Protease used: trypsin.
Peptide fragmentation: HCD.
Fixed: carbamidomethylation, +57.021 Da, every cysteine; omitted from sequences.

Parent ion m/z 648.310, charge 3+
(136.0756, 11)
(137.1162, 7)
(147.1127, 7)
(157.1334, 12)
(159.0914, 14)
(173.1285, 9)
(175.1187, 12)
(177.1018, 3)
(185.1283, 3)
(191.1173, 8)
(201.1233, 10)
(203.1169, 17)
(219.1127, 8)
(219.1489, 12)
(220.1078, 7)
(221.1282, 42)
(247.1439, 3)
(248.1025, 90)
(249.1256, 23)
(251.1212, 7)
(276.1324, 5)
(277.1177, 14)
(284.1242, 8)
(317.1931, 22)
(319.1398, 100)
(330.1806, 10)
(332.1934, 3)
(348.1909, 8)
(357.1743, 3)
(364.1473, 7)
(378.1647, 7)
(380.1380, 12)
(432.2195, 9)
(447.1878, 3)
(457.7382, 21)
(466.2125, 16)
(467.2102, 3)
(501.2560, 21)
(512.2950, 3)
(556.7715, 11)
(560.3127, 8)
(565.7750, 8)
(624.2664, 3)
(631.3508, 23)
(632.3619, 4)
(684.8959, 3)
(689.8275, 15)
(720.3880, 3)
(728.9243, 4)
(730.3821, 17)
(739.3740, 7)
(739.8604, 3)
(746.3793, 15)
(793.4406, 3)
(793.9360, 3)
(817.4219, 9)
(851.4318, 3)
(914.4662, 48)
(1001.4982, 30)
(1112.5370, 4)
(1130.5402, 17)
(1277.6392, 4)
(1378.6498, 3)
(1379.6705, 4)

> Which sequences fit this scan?
[Carbamyl]-GFAFVTFESPADAKDAAR, highly likely, 90%

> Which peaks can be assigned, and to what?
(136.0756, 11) none
(137.1162, 7) none
(147.1127, 7) none
(157.1334, 12) none
(159.0914, 14) none
(173.1285, 9) internal-VT-28
(175.1187, 12) y1
(177.1018, 3) none
(185.1283, 3) none
(191.1173, 8) internal-FA-28
(201.1233, 10) internal-VT
(203.1169, 17) none
(219.1127, 8) internal-FA
(219.1489, 12) internal-FV-28
(220.1078, 7) a2
(221.1282, 42) none
(247.1439, 3) internal-FV
(248.1025, 90) b2
(249.1256, 23) none
(251.1212, 7) none
(276.1324, 5) none
(277.1177, 14) internal-FE
(284.1242, 8) internal-PAD
(317.1931, 22) y3
(319.1398, 100) b3
(330.1806, 10) internal-FVT-18
(332.1934, 3) none
(348.1909, 8) internal-FVT
(357.1743, 3) none
(364.1473, 7) internal-FES
(378.1647, 7) internal-TFE
(380.1380, 12) none
(432.2195, 9) y4
(447.1878, 3) none
(457.7382, 21) y9^2
(466.2125, 16) b4
(467.2102, 3) none
(501.2560, 21) y10^2
(512.2950, 3) none
(556.7715, 11) y11-18^2
(560.3127, 8) y5
(565.7750, 8) y11^2
(624.2664, 3) none
(631.3508, 23) y6
(632.3619, 4) none
(684.8959, 3) none
(689.8275, 15) y13^2
(720.3880, 3) none
(728.9243, 4) none
(730.3821, 17) none
(739.3740, 7) y14^2
(739.8604, 3) none
(746.3793, 15) y7
(793.4406, 3) none
(793.9360, 3) none
(817.4219, 9) y8
(851.4318, 3) none
(914.4662, 48) y9
(1001.4982, 30) y10
(1112.5370, 4) y11-18
(1130.5402, 17) y11
(1277.6392, 4) none
(1378.6498, 3) y13
(1379.6705, 4) none

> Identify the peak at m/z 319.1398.
That's b3 at m/z 319.1398, in other words the first 3 residues (GFA), charge 1+.